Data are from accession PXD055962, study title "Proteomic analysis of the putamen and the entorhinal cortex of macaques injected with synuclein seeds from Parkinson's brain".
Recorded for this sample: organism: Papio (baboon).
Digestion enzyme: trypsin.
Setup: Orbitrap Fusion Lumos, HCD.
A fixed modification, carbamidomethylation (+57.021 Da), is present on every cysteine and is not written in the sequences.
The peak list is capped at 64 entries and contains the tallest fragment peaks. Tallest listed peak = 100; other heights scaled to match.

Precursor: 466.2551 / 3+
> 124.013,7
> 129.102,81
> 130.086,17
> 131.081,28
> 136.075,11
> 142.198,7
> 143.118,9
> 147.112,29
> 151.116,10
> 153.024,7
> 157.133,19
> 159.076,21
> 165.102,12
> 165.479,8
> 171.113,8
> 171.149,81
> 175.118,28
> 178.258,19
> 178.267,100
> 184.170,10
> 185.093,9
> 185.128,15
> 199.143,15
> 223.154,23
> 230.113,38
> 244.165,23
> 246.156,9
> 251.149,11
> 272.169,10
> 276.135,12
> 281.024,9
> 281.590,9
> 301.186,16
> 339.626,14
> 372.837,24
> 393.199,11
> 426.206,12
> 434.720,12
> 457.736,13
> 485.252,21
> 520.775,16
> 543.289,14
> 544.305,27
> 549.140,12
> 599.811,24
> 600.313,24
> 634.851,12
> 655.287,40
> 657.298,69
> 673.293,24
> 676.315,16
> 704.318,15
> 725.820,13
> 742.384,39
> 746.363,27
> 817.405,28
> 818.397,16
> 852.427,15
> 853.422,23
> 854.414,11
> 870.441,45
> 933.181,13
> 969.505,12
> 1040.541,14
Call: VVSAAVQAQHSATK (high)
PTMs: none; Calculated monoisotopic mass: 1395.7470 Da; Mass error: -2.5 ppm; Order not shown by the fragments: S3-A4, A8-Q9, H10-T13
Marked peaks: y_1 = 147.112 | y_5 = 543.289 | y_7 = 742.384 | y_8 = 870.441 | y_9 = 969.505 | y_9++ = 485.252 | y_10 = 1040.541 | y_10++ = 520.775 | y_12++ = 599.811 | b_2 = 199.143 | y_1-H2O = 129.102 | y_1-NH3 = 130.086 | y_3-H2O = 301.186 | y_8-H2O = 852.427 | y_8-NH3 = 853.422 | a_2 = 171.149 | int SAA = 230.113 | y_12++ M+1 = 600.313